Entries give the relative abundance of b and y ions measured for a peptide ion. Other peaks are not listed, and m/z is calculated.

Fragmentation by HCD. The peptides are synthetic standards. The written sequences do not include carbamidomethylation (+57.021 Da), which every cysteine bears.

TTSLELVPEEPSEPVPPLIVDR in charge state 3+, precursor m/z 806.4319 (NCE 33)
175.1190 | 13.5 (y1);
203.1026 | 2.5 (b2);
308.1949 | 4.3 (y5^2);
356.7213 | 17.1 (y6^2);
389.2143 | 3.4 (y3);
403.2187 | 3.8 (b4);
405.2476 | 82.1 (y7^2);
502.2984 | 8.9 (y4);
503.3082 | 4.2 (y9^2);
532.2613 | 10.7 (b5);
645.3454 | 9.8 (b6);
659.8719 | 3.1 (y12^2);
712.4352 | 17.6 (y6);
744.4138 | 7.0 (b7);
809.4880 | 100.0 (y7);
837.4409 | 3.0 (y15^2);
908.5564 | 5.4 (y8);
1005.6091 | 94.3 (y9);
1134.6517 | 4.7 (y10);
1221.6837 | 5.8 (y11);
1318.7366 | 27.4 (y12)

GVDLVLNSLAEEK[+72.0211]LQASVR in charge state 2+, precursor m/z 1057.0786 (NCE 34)
157.0972 | 23.5 (b2);
175.1190 | 54.2 (y1);
272.1241 | 100.0 (b3);
274.1874 | 19.6 (y2);
361.2194 | 19.7 (y3);
385.2082 | 70.8 (b4);
432.2565 | 23.7 (y4);
484.2766 | 27.4 (b5);
560.3151 | 25.9 (y5);
673.3992 | 17.3 (y6);
873.5153 | 27.9 (y7);
1002.5579 | 21.7 (y8);
1131.6005 | 23.8 (y9);
1202.6376 | 54.6 (y10);
1315.7216 | 18.9 (y11);
1402.7537 | 28.6 (y12);
1516.7965 | 37.7 (y13);
1629.8806 | 20.4 (y14)

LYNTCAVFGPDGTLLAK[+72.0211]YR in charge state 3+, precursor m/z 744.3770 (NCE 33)
175.1190 | 44.3 (y1);
277.1547 | 9.4 (b2);
338.1823 | 23.2 (y2);
361.7134 | 2.5 (y5^2);
391.1976 | 8.6 (b3);
492.2453 | 3.7 (b4);
538.2984 | 41.7 (y3);
603.3299 | 11.7 (y10^2);
609.3355 | 96.7 (y4);
631.8406 | 2.4 (y11^2);
705.3748 | 2.0 (y12^2);
722.4196 | 100.0 (y5);
835.5036 | 48.4 (y6);
936.5513 | 14.8 (y7);
993.5728 | 25.8 (y8);
1108.5997 | 17.8 (y9);
1205.6525 | 11.6 (y10);
1262.6740 | 15.1 (y11);
1409.7423 | 8.8 (y12)

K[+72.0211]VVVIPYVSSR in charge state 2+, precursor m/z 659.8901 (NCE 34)
175.1190 | 100.0 (y1);
262.1510 | 13.9 (y2);
300.1918 | 21.2 (b2);
399.2602 | 19.4 (b3);
708.3675 | 30.3 (y6);
821.4516 | 11.4 (y7);
1019.5884 | 16.7 (y9)

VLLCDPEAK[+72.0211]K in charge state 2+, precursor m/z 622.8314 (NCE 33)
147.1128 | 11.0 (y1);
213.1598 | 62.3 (b2);
322.6843 | 2.2 (y5^2);
326.2438 | 6.8 (b3);
347.2289 | 19.1 (y2);
418.2660 | 16.7 (y3);
547.3086 | 3.2 (y4);
644.3614 | 100.0 (y5);
759.3883 | 30.9 (y6)

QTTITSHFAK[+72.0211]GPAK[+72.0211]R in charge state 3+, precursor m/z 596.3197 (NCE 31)
175.1190 | 100.0 (y1);
230.1135 | 14.4 (b2);
272.1661 | 11.6 (y4^2);
331.1612 | 7.1 (b3);
375.2350 | 6.7 (y2);
509.7876 | 3.3 (y8^2);
543.3250 | 18.3 (y4);
545.2930 | 3.1 (b5);
578.3171 | 15.0 (y9^2);
600.3464 | 78.2 (y5);
621.8331 | 4.2 (y10^2);
672.3569 | 60.6 (y11^2);
728.8990 | 25.6 (y12^2);
779.4229 | 23.9 (y13^2);
800.4625 | 18.0 (y6);
871.4996 | 13.5 (y7);
987.4894 | 26.6 (b9);
1018.5680 | 24.2 (y8);
1155.6270 | 2.9 (y9)

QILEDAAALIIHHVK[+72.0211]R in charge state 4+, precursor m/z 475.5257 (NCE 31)
175.1190 | 18.0 (y1);
242.1499 | 4.9 (b2);
306.1848 | 7.2 (y4^2);
355.2340 | 0.7 (b3);
363.2293 | 3.2 (y8^3);
374.7143 | 49.7 (y5^2);
386.9084 | 1.7 (y9^3);
410.5874 | 5.5 (y10^3);
431.2563 | 72.9 (y6^2);
474.3035 | 15.7 (y3);
487.7983 | 73.0 (y7^2);
544.3404 | 66.1 (y8^2);
579.8589 | 100.0 (y9^2);
599.3035 | 22.4 (b5);
611.3624 | 69.3 (y4);
615.3775 | 30.4 (y10^2);
670.3406 | 16.8 (b6);
708.4095 | 9.4 (y12^2);
713.3961 | 0.6 (b13^2);
748.4213 | 26.0 (y5);
772.9308 | 17.3 (y13^2);
812.4149 | 6.9 (b8);
861.5054 | 28.6 (y6);
925.4989 | 4.0 (b9);
974.5894 | 4.8 (y7)

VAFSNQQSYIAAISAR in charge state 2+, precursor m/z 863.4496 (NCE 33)
171.1128 | 26.3 (b2);
175.1190 | 25.6 (y1);
246.1561 | 7.0 (y2);
318.1812 | 6.3 (b3);
333.1881 | 39.0 (y3);
405.2133 | 7.0 (b4);
446.2722 | 20.0 (y4);
517.3093 | 26.2 (y5);
519.2562 | 8.4 (b5);
588.3464 | 51.3 (y6);
701.4304 | 30.8 (y7);
864.4938 | 38.6 (y8);
951.5258 | 100.0 (y9);
1079.5844 | 70.4 (y10);
1138.5527 | 4.3 (b10);
1207.6429 | 34.8 (y11);
1321.6859 | 19.9 (y12);
1393.7111 | 13.2 (b13);
1408.7179 | 31.0 (y13);
1555.7864 | 6.5 (y14)

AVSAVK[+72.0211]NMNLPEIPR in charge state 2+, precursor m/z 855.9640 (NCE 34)
171.1128 | 23.2 (b2);
175.1190 | 33.4 (y1);
258.1448 | 25.2 (b3);
272.1717 | 53.4 (y2);
329.1819 | 26.5 (b4);
385.2558 | 17.2 (y3);
428.2504 | 13.0 (b5);
514.2984 | 4.0 (y4);
611.3511 | 100.0 (y5);
724.4352 | 14.9 (y6);
838.4781 | 36.5 (y7);
969.5186 | 28.5 (y8);
1083.5615 | 87.7 (y9);
1100.5769 | 4.1 (b10);
1283.6776 | 77.7 (y10);
1382.7461 | 21.5 (y11);
1453.7832 | 9.9 (y12);
1540.8152 | 10.6 (y13)

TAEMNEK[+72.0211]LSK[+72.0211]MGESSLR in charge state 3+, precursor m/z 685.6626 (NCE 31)
173.0921 | 20.9 (b2);
175.1190 | 11.6 (y1);
231.6372 | 0.7 (y4^2);
288.2030 | 7.0 (y2);
302.1347 | 13.3 (b3);
375.2350 | 8.0 (y3);
390.1895 | 0.6 (y7^2);
433.1751 | 1.6 (b4);
438.6920 | 1.0 (b7^2);
462.2671 | 18.2 (y4);
490.2475 | 2.7 (y8^2);
533.7635 | 1.7 (y9^2);
547.2181 | 8.6 (b5);
591.3097 | 9.9 (y5);
638.8081 | 0.5 (b10^2);
648.3311 | 100.0 (y6);
676.2607 | 9.8 (b6);
779.3716 | 61.7 (y7);
876.3768 | 10.8 (b7);
977.4664 | 2.8 (y16^2);
979.4877 | 13.5 (y8);
989.4608 | 19.6 (b8);
1066.5198 | 31.8 (y9);
1076.4928 | 2.7 (b9);
1179.6038 | 5.8 (y10);
1276.6089 | 0.3 (b10);
1379.7198 | 0.4 (y11);
1508.7625 | 0.5 (y12)